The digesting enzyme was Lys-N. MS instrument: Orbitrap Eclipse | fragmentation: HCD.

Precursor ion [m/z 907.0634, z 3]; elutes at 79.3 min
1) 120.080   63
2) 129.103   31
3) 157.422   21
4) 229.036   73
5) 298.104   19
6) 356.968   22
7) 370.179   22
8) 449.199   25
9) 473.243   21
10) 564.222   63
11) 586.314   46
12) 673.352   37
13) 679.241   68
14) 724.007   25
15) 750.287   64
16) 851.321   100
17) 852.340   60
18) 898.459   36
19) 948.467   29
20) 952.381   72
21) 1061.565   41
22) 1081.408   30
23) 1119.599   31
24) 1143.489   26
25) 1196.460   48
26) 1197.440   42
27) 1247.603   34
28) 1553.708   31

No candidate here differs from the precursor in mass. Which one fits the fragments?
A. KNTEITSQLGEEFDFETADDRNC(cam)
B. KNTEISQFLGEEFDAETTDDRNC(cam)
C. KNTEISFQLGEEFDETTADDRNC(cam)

KNTEISFQLGEEFDETTADDRNC(cam), candidate C.

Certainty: almost certain, 99%
Identified fragments:
- 449.199: y3
- 564.222: y4
- 679.241: y5
- 750.287: y6
- 851.321: y7
- 952.381: y8
- 1081.408: y9
- 1196.460: y10
- 473.243: b4
- 586.314: b5
- 673.352: b6
- 948.467: b8
- 1061.565: b9
- 1247.603: b11
- 120.080: F immonium